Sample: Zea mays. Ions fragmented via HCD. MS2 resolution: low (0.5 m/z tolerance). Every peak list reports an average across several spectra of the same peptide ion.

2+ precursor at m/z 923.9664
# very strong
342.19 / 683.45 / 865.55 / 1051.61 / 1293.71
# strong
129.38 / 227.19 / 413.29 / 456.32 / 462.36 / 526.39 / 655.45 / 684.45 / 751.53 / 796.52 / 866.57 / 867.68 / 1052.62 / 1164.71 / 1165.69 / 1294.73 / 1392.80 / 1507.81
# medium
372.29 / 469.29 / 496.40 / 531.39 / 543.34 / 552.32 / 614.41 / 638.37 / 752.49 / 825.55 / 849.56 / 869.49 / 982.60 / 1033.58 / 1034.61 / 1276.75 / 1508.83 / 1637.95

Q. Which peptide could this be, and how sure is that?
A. LPEDVEIWNAMSTLTK [firm, 99%]

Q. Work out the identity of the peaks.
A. 462.36 is y4 | 751.53 is y7 | 865.55 is y8 | 1051.61 is y9 | 1164.71 is y10 | 1293.71 is y11 | 1392.80 is y12 | 1507.81 is y13 | 867.68 is y15++ | 683.45 is b6 | 796.52 is b7 | 982.60 is b8 | 531.39 is y5-H2O | 1033.58 is y9-H2O | 1276.75 is y11-NH3 | 638.37 is y11-H2O++ | 655.45 is a6 | 526.39 is y9++ or a5 | 684.45 is b6 isotope | 752.49 is y7 isotope | 866.57 is y8 isotope | 1052.62 is y9 isotope | 1165.69 is y10 isotope | 1294.73 is y11 isotope | 1508.83 is y13 isotope